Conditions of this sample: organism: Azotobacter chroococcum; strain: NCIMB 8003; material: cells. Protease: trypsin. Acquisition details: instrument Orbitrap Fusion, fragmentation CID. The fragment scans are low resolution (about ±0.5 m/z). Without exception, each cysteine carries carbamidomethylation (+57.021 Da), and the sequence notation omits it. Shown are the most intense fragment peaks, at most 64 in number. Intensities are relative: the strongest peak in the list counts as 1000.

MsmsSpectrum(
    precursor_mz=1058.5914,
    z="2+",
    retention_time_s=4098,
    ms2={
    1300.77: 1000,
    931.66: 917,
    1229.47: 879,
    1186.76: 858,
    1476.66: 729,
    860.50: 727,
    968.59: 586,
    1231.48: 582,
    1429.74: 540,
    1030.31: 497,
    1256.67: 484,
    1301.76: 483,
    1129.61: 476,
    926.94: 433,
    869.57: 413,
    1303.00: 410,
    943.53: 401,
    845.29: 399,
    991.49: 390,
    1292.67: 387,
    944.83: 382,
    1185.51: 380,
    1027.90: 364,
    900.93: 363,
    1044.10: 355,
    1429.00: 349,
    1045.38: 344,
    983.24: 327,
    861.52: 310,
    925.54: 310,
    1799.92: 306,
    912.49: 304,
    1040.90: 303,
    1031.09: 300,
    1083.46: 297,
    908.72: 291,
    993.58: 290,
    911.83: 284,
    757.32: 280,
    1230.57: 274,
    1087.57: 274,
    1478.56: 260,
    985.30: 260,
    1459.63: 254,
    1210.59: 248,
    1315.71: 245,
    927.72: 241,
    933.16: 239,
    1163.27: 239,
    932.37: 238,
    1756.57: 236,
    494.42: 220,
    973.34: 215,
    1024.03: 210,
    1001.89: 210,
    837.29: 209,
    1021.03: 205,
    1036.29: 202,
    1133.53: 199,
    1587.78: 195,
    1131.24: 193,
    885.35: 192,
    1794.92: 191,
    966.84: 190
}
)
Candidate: GIEEQMKNGVVAGYPLIGLK
Certainty: 50%
Not ruled out: GIEEQMKNGVVAGYPLLGLK [50%]
The I/L forms fit the peaks equally well.
Precursor neutral mass: 2115.168 Da
Labelled peaks, assuming the first: 1300.77 y13 | 931.66 y9 | 1186.76 y12 | 1476.66 b14 | 860.50 y8 | 1030.31 y19(2+) or y10 | 1256.67 b12 | 1301.76 y13 iso1 | 1129.61 y11 | 1185.51 b11 | 1429.00 y14 | 861.52 y8 iso1 | 1799.92 b17 | 912.49 b8-H2O | 1459.63 b14-NH3 | 1021.03 y19-H2O(2+)